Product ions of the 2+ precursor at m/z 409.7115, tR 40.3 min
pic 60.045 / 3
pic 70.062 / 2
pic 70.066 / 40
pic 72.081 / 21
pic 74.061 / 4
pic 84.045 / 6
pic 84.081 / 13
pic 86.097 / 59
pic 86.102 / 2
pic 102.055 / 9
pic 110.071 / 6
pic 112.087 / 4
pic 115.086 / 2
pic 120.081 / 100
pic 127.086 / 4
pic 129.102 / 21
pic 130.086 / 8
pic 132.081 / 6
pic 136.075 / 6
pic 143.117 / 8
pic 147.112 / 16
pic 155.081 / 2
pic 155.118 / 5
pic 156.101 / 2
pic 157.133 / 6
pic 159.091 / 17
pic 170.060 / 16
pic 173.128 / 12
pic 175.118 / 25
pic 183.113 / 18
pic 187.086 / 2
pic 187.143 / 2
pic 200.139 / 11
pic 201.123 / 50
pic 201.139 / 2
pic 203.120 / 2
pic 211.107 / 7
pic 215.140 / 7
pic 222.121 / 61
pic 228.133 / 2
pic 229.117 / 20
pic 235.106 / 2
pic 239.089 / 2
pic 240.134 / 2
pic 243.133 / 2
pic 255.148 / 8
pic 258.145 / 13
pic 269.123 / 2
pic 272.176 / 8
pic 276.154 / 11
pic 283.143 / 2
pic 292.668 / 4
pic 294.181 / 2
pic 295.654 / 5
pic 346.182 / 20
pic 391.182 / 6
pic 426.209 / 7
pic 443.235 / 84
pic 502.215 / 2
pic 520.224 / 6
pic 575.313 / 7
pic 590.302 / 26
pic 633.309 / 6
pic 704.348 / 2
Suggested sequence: EVFPGNR
Match probability: 70%
Measured neutral mass: 817.408 Da
Annotation:
pic 60.045 / 3 <?>
pic 70.062 / 2 <?>
pic 70.066 / 40 <imm(P)>
pic 72.081 / 21 <imm(V)>
pic 74.061 / 4 <?>
pic 84.045 / 6 <imm(E-H2O)>
pic 84.081 / 13 <?>
pic 86.097 / 59 <?>
pic 86.102 / 2 <?>
pic 102.055 / 9 <a1>
pic 110.071 / 6 <?>
pic 112.087 / 4 <imm(R-NH3)>
pic 115.086 / 2 <?>
pic 120.081 / 100 <imm(F)>
pic 127.086 / 4 <internal PG-CO>
pic 129.102 / 21 <?>
pic 130.086 / 8 <?>
pic 132.081 / 6 <?>
pic 136.075 / 6 <?>
pic 143.117 / 8 <?>
pic 147.112 / 16 <?>
pic 155.081 / 2 <internal PG>
pic 155.118 / 5 <?>
pic 156.101 / 2 <?>
pic 157.133 / 6 <?>
pic 159.091 / 17 <?>
pic 170.060 / 16 <?>
pic 173.128 / 12 <?>
pic 175.118 / 25 <y1>
pic 183.113 / 18 <?>
pic 187.086 / 2 <?>
pic 187.143 / 2 <?>
pic 200.139 / 11 <?>
pic 201.123 / 50 <a2>
pic 201.139 / 2 <?>
pic 203.120 / 2 <?>
pic 211.107 / 7 <b2-H2O>
pic 215.140 / 7 <?>
pic 222.121 / 61 <y4²⁺>
pic 228.133 / 2 <?>
pic 229.117 / 20 <b2>
pic 235.106 / 2 <?>
pic 239.089 / 2 <?>
pic 240.134 / 2 <?>
pic 243.133 / 2 <?>
pic 255.148 / 8 <?>
pic 258.145 / 13 <?>
pic 269.123 / 2 <internal PGN>
pic 272.176 / 8 <?>
pic 276.154 / 11 <?>
pic 283.143 / 2 <?>
pic 292.668 / 4 <?>
pic 294.181 / 2 <?>
pic 295.654 / 5 <y5²⁺>
pic 346.182 / 20 <y3>
pic 391.182 / 6 <?>
pic 426.209 / 7 <y4-NH3>
pic 443.235 / 84 <y4>
pic 502.215 / 2 <?>
pic 520.224 / 6 <?>
pic 575.313 / 7 <?>
pic 590.302 / 26 <y5>
pic 633.309 / 6 <?>
pic 704.348 / 2 <?>

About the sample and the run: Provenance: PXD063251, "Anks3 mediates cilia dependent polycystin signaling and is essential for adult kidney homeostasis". Source species: Mus musculus. Sample details: strain: Pkd1 flox/flox; Pax8rtTA; TetOCre; material: primary kidney cell culture; extract: anti-Anks3 immunoprecipitate, 75 kDa gel band. Protease for the digest: trypsin. Acquisition instrument: Q Exactive Plus.